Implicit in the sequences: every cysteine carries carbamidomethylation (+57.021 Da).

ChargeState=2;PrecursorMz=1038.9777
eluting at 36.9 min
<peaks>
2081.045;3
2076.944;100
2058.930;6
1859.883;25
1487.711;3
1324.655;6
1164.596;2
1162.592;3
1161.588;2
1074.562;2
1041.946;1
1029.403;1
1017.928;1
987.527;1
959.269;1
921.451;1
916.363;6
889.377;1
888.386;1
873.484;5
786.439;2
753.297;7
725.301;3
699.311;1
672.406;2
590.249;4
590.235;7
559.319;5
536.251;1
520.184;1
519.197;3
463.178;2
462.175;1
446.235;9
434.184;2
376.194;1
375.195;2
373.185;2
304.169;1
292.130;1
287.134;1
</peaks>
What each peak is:
287.134 → y2-NH3
292.130 → int. GAY
373.185 → int. PFGA
375.195 → y3
434.184 → a4
446.235 → y4
462.175 → b4
519.197 → b5
536.251 → int. PFGAY
559.319 → y5
590.235 → b6
672.406 → y6
699.311 → int. PFGAYY
753.297 → b7
786.439 → y8
873.484 → y9
916.363 → b8
921.451 → y18-H2O²⁺
987.527 → y10
1074.562 → y11
1161.588 → y12
1162.592 → y12 M+1
1324.655 → y13
1487.711 → y14
1859.883 → y18
2076.944 → prec
Matches: {"GCPFGAYYSSNSGGLIAAER": "99%"}
PTMs: only the fixed ones
Formula: C90H133N25O30S
Calculated monoisotopic mass: 2075.9371 Da
Precursor mass error: +1.8 ppm
Intensity explained: 87%
Bonds covered: 14 of 19
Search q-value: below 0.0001
Source protein: BetA-family choline dehydrogenase (CCNA_01706, A0A0H3C822)
Location: 244-263
Taxon: Caulobacter vibrioides
Measured neutral mass: 2075.941 Da
Residues whose order the peaks leave open: G1-C2, P3-F4, A18-R20

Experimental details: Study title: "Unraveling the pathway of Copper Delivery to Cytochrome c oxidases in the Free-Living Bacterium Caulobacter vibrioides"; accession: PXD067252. Species: Caulobacter vibrioides NA1000. Experimental condition: strain: NA1000; material: whole cells. Proteins were proteolysed with trypsin. The measurements were made on timsTOF Pro.